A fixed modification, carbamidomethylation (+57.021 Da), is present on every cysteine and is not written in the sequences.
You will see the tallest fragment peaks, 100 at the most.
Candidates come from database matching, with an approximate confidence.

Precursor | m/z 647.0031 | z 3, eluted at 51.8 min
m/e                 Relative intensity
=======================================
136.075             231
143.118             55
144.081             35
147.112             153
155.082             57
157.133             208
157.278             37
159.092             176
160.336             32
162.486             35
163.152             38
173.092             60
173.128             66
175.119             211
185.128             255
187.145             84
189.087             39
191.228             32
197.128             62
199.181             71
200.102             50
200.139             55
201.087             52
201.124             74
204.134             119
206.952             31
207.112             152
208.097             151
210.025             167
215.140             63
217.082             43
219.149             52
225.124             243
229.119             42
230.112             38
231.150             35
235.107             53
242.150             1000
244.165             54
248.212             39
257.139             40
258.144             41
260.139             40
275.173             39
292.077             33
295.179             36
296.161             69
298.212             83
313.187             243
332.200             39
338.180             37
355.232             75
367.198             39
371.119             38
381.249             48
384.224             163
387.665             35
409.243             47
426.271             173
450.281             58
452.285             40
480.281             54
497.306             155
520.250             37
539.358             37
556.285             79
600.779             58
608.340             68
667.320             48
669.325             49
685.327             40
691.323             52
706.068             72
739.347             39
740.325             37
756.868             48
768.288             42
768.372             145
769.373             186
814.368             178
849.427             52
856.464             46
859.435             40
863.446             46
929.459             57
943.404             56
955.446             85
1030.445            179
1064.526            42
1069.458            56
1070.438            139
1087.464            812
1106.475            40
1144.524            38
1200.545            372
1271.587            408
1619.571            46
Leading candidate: LQLALQALGSEEETNHGK with an M+1 precursor [90%]
Molecular formula: C82H136N24O30; Calculated mass: 1936.9854 Da; Matched intensity: 56%; From protein: Liprin-beta-1 (PPFIBP1, Q86W92); Position in protein: 701-718; Measured neutral mass: 1937.987 Da (M+1 peak); Residues the ladder does not order: L1-Q2, T14-H16
Identified fragments:
  147.112 y1
  204.134 y2
  556.285 y5
  685.327 y6
  814.368 y7
  943.404 y8
  1030.445 y9
  1087.464 y10
  1200.545 y11
  600.779 y11 2+
  1271.587 y12
  756.868 y14 2+
  242.150 b2
  355.232 b3
  426.271 b4
  539.358 b5
  667.320 y6-H2O
  1069.458 y10-H2O
  1070.438 y10-NH3
  691.323 y13-H2O 2+
  225.124 b2-NH3
  409.243 b4-NH3
  157.133 int LA-CO
  185.128 int LA
  189.087 int SE-CO
  200.102 int QA
  217.082 int SE
  258.144 int LGS
  298.212 int LAL
  313.187 int QLA
  384.224 int ALQA

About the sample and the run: Taxon: Homo sapiens. The digestion used trypsin. Fragmentation = HCD.